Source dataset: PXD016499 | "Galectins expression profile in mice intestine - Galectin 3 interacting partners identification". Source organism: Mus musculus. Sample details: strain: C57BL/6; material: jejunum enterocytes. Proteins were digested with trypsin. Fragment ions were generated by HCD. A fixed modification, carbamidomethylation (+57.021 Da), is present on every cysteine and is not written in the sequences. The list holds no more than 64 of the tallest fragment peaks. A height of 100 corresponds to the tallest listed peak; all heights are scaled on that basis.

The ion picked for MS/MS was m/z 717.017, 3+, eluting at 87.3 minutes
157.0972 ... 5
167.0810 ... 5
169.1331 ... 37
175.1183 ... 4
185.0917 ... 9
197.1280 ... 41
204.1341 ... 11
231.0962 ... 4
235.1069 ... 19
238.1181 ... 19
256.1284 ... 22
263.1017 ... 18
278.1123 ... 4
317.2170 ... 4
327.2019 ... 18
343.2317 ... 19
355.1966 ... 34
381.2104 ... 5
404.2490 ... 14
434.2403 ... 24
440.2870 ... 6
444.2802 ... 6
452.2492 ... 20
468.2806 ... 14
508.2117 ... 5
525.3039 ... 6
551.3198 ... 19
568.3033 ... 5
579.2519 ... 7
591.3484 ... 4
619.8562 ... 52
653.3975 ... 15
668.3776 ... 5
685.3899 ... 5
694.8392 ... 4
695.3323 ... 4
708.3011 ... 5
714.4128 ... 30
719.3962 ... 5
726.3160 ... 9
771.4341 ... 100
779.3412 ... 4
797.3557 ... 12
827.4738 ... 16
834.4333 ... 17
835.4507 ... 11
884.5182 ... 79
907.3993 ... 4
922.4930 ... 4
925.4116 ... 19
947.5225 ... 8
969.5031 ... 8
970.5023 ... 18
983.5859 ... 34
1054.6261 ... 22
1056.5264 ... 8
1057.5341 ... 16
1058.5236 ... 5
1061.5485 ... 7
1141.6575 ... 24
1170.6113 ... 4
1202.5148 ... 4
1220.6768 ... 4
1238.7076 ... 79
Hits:
1. [Acetyl]-EGAAHAFAQYNLDQFTPVK (prob. 0.35)
Precursor neutral mass: 2148.029 Da
Peak assignments:
m/z 343.2317: y3
m/z 444.2802: y4
m/z 591.3484: y5
m/z 719.3962: y6
m/z 834.4333: y7
m/z 947.5225: y8
m/z 1061.5485: y9
m/z 508.2117: b5
m/z 579.2519: b6
m/z 726.3160: b7
m/z 797.3557: b8
m/z 925.4116: b9
m/z 1202.5148: b11
m/z 708.3011: b7-H2O
m/z 779.3412: b8-H2O
m/z 907.3993: b9-H2O